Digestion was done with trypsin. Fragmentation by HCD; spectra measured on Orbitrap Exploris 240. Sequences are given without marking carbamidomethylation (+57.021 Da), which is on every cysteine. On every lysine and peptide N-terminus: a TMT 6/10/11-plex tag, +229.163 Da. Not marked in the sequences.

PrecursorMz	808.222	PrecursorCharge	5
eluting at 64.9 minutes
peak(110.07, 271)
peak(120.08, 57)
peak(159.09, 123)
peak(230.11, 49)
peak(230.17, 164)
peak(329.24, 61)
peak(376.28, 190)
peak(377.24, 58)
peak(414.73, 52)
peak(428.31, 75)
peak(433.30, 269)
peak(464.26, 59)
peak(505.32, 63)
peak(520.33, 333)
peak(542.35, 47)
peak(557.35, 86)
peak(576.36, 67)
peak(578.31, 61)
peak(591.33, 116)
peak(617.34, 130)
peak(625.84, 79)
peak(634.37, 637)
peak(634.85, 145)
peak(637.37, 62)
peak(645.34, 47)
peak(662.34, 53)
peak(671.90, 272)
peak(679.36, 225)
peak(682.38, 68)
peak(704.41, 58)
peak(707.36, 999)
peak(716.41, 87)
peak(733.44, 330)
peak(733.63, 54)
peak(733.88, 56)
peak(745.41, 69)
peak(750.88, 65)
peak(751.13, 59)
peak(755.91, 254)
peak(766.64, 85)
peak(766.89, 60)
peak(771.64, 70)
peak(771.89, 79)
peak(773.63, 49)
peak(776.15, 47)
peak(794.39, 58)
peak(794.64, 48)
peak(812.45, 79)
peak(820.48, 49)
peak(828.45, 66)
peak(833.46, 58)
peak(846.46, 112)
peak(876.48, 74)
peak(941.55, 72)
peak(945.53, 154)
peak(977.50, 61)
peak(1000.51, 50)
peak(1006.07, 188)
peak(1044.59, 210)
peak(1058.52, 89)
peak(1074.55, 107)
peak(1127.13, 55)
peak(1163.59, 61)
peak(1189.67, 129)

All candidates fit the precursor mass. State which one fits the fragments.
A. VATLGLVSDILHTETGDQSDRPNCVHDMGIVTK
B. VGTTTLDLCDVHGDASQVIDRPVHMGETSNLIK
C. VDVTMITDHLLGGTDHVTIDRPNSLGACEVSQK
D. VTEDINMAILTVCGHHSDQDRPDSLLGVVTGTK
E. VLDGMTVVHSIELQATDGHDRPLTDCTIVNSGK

Answer: E
Number of matched b and y ions: 2 for A, 3 for B, 3 for C, 2 for D and 18 for E.

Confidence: 99%
Peak identities:
634.37  y4
520.33  y3
733.44  y5
110.07  imm(H)
433.30  y2
755.91  b12^2
1044.59  b8
376.28  y1
230.17  intact tag
945.53  b7
634.85  b10^2
617.34  y4-17
591.33  b9^2
846.46  b6
716.41  y5-17
557.35  b3
625.84  b10-18^2
812.45  b13^2
876.48  b14^2
745.41  b5
682.38  b11-18^2
828.45  b6-18
977.50  b25^3
329.24  b1
662.34  y10^2